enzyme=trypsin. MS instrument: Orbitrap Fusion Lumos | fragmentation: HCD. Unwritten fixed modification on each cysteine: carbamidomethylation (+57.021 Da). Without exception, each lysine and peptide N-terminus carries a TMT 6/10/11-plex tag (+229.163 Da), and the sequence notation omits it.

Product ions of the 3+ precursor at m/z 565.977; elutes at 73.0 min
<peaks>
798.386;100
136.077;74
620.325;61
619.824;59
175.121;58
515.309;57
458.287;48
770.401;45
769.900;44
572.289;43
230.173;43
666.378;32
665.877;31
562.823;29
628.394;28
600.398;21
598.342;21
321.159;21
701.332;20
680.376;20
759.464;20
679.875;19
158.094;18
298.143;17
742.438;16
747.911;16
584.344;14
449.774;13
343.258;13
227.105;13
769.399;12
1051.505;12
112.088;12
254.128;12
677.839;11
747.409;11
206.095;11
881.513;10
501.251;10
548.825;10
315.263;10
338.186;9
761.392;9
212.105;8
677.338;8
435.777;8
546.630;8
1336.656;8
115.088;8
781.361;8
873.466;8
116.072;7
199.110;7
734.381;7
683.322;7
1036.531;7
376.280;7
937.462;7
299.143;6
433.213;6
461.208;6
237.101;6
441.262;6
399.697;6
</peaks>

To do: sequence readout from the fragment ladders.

The precursor has m/z 565.977 and charge 3+, which gives a neutral mass of 1694.909 Da.

Start at 19.018 (water plus a proton) and follow the y series from the C-terminus:
y1 175.121: +156.103 = R
y2 338.186: +163.065 = Y
y3 501.251: +163.065 = Y
y4 572.289: +71.038 = A
y5 701.332: +129.043 = E
y6 798.386: +97.054 = P
Difference between MH+ and the last y ion: 897.53 = a stretch of undetermined residues

b-ion series, N-terminus onward, starting at 1.007 (a proton):
b1 343.258: +342.251 = L/I with the terminal +229.16
b2 458.287: +115.029 = D
b3 515.309: +57.022 = G
b4 628.394: +113.085 = L/I
b5 742.438: +114.044 = N

Across the two ladders, b 742.438 to the complement of y 798.386: 156.10 = R

It matches LDGLNRPEAYYR, which is 1694.894 Da by calculation. Telling L from I takes more than these masses.

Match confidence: very high
Fragment ions:
112.088  imm(R-NH3)
136.077  imm(Y)
158.094  y1-NH3
175.121  y1
199.110  int PE-CO
227.105  int PE
230.173  cleaved tag
298.143  int PEA
315.263  a1
321.159  y2-NH3
338.186  y2
343.258  b1
399.697  y6++
441.262  b6-NH3++
449.774  b6++
458.287  b2
461.208  int PEAY
501.251  y3
515.309  b3
562.823  b8++
572.289  y4
598.342  b9++
600.398  a4
619.824  y10++
620.325  y10++ iso1
628.394  b4
677.338  y11++
677.839  y11++ iso1
679.875  b10++
680.376  b10++ iso1
683.322  y5-H2O
701.332  y5
742.438  b5
781.361  y6-NH3
798.386  y6
881.513  b6-NH3
937.462  y7-NH3
1051.505  y8-NH3